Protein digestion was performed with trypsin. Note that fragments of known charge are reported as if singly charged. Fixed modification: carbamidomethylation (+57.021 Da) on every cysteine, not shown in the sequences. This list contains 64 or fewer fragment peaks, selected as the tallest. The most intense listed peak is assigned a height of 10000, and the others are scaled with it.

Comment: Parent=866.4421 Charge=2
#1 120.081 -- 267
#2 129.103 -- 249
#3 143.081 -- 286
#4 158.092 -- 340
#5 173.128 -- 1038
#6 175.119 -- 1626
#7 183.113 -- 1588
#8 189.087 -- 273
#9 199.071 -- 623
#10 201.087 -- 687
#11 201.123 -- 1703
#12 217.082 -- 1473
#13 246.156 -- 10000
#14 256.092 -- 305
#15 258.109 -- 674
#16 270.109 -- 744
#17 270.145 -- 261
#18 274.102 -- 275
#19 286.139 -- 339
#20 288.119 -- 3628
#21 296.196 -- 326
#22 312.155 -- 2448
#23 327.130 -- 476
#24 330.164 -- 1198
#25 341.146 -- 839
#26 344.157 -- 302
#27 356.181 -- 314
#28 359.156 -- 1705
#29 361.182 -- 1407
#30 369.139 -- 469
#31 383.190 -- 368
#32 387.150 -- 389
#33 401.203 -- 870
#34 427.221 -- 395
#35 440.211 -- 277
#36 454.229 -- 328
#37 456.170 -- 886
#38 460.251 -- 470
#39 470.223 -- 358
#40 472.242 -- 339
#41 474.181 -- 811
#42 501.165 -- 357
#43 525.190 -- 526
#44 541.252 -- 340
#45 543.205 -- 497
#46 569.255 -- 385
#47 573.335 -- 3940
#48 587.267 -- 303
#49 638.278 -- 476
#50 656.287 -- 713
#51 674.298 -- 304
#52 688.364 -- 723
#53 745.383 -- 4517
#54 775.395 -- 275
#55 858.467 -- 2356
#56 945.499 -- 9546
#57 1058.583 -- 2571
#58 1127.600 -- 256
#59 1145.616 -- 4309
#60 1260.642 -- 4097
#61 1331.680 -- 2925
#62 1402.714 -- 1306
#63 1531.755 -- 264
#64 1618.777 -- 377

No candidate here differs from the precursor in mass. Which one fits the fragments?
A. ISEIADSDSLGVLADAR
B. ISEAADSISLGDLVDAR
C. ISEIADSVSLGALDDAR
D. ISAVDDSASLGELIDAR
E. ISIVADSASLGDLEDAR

Option B, ISEAADSISLGDLVDAR. How many b and y ions does each candidate match? 8 for A, 22 for B, 8 for C, 6 for D and 6 for E.

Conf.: almost certain
Fragment matches:
- 143.081: internal AA
- 158.092: y(1)-17
- 173.128: a(2)
- 175.119: y(1)
- 183.113: b(2)-18
- 189.087: internal SE-28
- 199.071: internal SE-18
- 201.087: internal EA
- 201.123: b(2)
- 217.082: internal SE
- 246.156: y(2)
- 256.092: internal ADS-18
- 258.109: internal AAD
- 270.109: internal SEA-18
- 274.102: internal ADS
- 286.139: internal LGD
- 288.119: internal SEA
- 312.155: b(3)-18
- 330.164: b(3)
- 344.157: y(3)-17
- 359.156: internal SEAA
- 361.182: y(3)
- 383.190: b(4)-18
- 387.150: internal EAAD
- 401.203: b(4)
- 454.229: b(5)-18
- 460.251: y(4)
- 472.242: b(5)
- 569.255: b(6)-18
- 573.335: y(5)
- 587.267: b(6)
- 656.287: b(7)-18
- 674.298: b(7)
- 688.364: y(6)
- 745.383: y(7)
- 858.467: y(8)
- 945.499: y(9)
- 1058.583: y(10)
- 1127.600: y(11)-18
- 1145.616: y(11)
- 1260.642: y(12)
- 1331.680: y(13)
- 1402.714: y(14)
- 1531.755: y(15)
- 1618.777: y(16)